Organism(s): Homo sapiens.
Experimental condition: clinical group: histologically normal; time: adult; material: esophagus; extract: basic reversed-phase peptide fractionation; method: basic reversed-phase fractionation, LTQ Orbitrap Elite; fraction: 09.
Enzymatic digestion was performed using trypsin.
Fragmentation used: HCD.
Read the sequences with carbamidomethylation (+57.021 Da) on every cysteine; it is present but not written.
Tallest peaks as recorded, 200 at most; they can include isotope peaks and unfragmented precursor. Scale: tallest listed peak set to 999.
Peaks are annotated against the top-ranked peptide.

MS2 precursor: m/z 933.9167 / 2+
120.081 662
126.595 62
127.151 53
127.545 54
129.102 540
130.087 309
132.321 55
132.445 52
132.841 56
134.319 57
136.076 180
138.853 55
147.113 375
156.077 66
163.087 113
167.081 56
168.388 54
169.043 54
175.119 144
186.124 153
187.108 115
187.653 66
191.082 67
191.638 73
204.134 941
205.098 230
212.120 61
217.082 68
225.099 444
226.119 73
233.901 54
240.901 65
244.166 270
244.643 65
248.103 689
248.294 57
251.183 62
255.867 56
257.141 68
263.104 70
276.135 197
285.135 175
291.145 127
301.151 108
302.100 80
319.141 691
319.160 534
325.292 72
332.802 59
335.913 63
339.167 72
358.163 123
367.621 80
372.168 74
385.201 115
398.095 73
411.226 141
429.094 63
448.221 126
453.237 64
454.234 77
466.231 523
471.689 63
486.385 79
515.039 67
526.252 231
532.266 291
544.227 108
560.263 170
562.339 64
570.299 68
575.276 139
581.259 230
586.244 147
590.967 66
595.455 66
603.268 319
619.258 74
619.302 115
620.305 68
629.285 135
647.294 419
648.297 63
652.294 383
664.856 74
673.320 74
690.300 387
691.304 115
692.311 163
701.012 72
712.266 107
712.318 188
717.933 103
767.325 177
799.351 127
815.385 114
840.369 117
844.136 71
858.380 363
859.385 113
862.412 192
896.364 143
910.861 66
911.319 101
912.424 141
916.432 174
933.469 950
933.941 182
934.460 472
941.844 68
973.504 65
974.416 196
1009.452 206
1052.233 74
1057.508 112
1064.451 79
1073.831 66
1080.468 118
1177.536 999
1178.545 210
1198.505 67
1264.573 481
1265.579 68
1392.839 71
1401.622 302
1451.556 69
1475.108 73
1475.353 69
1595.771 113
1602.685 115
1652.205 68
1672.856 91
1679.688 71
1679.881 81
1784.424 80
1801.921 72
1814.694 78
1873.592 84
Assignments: 147.11 [y1], 204.13 [y2], 319.16 [y3], 466.23 [y4], 581.26 [y5], 652.29 [y6], 767.33 [y7], 896.36 [y8], 1009.45 [y9], 1177.54 [y11], 1264.57 [y12], 191.08 [b1], 248.10 [b2], 319.14 [b3], 603.27 [b5], 690.30 [b6], 858.38 [b8], 1401.62 [b13], 129.10 [y1-H2O], 130.09 [y1-NH3], 186.12 [y2-H2O], 187.11 [y2-NH3], 301.15 [y3-H2O], 448.22 [y4-H2O], 692.31 [b13-H2O^2], 163.09 [a1], 291.15 [a3], 575.28 [a5], 225.10 [int HS], 257.14 [int FH-CO], 263.10 [int DF], 276.14 [int GAF], 285.14 [int FH], 302.10 [int DAD], 358.16 [int LED], 372.17 [int FHS], 411.23 [int PALE], 526.25 [int PALED], 120.08 [Imm-F], 691.30 [b6+i], 859.39 [b8+i], 1178.55 [y11+i], 1265.58 [y12+i]
Call: [Carbamyl]-FGAFHSPALEDADFDGK (prob. 0.99)
PTMs: carbamylation on the N-terminus
Calculated monoisotopic mass: 1865.8220 Da
Precursor mass error: -1.7 ppm
From protein: EH domain-containing protein 2 (EHD2, Q9NZN4)
Protein positions: 42-58
Species: Homo sapiens